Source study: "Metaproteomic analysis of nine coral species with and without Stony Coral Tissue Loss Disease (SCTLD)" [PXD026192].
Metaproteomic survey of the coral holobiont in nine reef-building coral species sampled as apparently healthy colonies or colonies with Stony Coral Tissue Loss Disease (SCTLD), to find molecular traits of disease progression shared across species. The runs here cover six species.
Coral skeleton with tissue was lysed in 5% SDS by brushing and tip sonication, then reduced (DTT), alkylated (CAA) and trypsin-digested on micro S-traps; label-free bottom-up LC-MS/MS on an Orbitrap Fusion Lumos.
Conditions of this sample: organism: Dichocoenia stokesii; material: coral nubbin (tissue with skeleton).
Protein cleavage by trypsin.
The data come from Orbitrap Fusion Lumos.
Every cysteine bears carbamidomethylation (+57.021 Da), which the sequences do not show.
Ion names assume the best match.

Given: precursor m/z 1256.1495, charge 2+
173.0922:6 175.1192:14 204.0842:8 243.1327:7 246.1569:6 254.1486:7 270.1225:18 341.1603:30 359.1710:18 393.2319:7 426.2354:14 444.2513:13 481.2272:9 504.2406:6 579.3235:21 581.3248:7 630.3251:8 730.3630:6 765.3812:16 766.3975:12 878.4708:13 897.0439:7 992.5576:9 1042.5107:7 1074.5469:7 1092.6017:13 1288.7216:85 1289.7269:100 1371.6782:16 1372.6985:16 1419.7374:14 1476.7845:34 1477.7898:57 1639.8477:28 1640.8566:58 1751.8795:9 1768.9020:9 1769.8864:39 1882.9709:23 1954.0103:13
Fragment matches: 173.0922 = int TA, 175.1192 = y1, 243.1327 = int LE, 246.1569 = y2, 270.1225 = b2-H2O, 341.1603 = b3-H2O, 359.1710 = b3, 579.3235 = y5, 630.3251 = b6, 765.3812 = y7, 878.4708 = y8, 1092.6017 = y10, 1288.7216 = y12, 1289.7269 = y12 13C, 1476.7845 = y14, 1477.7898 = y14 13C, 1639.8477 = y15, 1768.9020 = y16
First choice: WTAISALEYGMPVTLIGESVFAR (99%)
Formula: C116H179N27O33S
Monoisotopic mass: 2510.2879 Da
Mass error: -1.4 ppm
Matched intensity: 61%
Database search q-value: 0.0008
Precursor neutral mass: 2510.284 Da
Order not shown by the fragments: W1-A3, I4-A6, G10-M11, P12-V13, T14-L15, G17-E18, S19-F21